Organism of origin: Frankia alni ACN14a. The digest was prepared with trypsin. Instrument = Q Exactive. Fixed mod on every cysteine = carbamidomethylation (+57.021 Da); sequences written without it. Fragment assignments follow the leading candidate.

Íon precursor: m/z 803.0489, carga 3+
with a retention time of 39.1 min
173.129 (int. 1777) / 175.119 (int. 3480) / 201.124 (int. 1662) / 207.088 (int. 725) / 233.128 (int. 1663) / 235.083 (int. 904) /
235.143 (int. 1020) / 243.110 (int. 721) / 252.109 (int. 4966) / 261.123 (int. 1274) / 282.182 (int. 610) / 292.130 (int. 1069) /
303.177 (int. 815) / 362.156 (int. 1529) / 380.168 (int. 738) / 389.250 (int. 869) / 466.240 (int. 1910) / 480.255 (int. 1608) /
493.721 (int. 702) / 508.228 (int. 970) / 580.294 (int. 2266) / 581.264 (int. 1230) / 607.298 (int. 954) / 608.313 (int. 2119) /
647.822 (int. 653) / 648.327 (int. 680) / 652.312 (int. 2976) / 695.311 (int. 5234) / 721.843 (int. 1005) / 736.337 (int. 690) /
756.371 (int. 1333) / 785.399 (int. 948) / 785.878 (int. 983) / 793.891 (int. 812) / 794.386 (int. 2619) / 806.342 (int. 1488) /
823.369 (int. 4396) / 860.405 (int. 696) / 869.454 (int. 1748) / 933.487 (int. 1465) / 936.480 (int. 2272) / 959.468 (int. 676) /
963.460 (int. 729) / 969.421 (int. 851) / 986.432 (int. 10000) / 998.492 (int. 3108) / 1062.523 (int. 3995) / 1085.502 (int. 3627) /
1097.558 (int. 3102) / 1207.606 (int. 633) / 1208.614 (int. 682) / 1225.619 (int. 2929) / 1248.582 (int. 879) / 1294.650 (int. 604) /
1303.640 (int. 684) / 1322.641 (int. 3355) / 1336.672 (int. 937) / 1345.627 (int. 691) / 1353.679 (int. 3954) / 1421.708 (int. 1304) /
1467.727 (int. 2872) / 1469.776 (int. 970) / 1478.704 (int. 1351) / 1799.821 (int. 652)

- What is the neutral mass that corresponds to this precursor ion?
  In daltons, 2406.125, from (m/z − 1.00728) × 3.

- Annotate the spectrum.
  175.12,y1
303.18,y2
466.24,y3
581.26,y4
695.31,y5
823.37,y6
986.43,y7
493.72,y7 2+
1085.50,y8
1345.63,y10
1799.82,y14
201.12,b2
608.31,b6
933.49,b9
1062.52,b10
580.29,b11 2+
1322.64,b12
1421.71,b13
806.34,y6-NH3
282.18,b3-H2O
173.13,a2
1294.65,a12
233.13,internal PY-CO
243.11,internal QN
261.12,internal PY
292.13,internal YQ

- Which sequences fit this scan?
  VTVNGHPLDEPYVYQNDYQR (0.99)
Further peaks fit a co-eluting peptide: HNQQVELFEAAYR [z=2] - b2 252.11, b3 380.17, y4 480.26, b4 508.23, b5 607.30, b6 736.34, y6 756.37, y7 869.45, y8 998.49, y9 1097.56, y10 1225.62, y11 1353.68, y12 1467.73